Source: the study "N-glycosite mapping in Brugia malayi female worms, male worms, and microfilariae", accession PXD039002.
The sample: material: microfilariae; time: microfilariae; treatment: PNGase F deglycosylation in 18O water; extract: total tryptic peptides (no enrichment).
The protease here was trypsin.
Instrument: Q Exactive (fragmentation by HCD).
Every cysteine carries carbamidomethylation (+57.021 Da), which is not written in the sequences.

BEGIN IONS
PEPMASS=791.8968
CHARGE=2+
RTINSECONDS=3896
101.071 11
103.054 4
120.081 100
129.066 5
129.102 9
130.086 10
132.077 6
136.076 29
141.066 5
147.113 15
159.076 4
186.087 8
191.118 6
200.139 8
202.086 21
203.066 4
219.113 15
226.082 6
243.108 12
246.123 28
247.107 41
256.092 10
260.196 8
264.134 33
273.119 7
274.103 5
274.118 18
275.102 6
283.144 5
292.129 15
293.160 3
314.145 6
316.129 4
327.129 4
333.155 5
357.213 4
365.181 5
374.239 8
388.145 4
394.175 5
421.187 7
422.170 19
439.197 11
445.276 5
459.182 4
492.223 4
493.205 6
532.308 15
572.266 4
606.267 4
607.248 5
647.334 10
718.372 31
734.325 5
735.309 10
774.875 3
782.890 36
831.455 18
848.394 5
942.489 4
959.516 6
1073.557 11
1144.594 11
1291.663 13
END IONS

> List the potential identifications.
QYFANQIADSANIK
Certainty: 0.99

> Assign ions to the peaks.
mz,ion
120.081,F immonium
782.890,parent-H2O^2
264.134,a2
718.372,y7
136.076,Y immonium
422.170,b3-NH3
274.118,b2-H2O
831.455,y8
532.308,y5
219.113,int FA
147.113,y1
292.129,b2
1291.663,y12
243.108,int NQ
439.197,b3
1073.557,y10
1144.594,y11
101.071,a1
647.334,y6
256.092,int ADS-H2O
735.309,b6-NH3
130.086,y1-NH3
129.102,y1-H2O
374.239,y3
186.087,int AN
260.196,y2
421.187,b3-H2O
273.119,int SAN
959.516,y9
314.145,int ANQ
275.102,b2-NH3
191.118,int FA-CO
493.205,b4-NH3
445.276,y4
333.155,int FAN
141.066,int SA-H2O
848.394,b7-NH3
274.103,int ADS
734.325,b6-H2O
607.248,b5-NH3
159.076,int SA
606.267,b5-H2O
357.213,y3-NH3
942.489,y9-NH3
388.145,int DSAN
492.223,b4-H2O
203.066,int DS

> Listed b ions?
b2 and b3.

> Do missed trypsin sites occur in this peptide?
No missed sites.

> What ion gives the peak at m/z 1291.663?
m/z 1291.663 is due to y12, that is, the last 12 residues (FANQIADSANIK), charge 1+.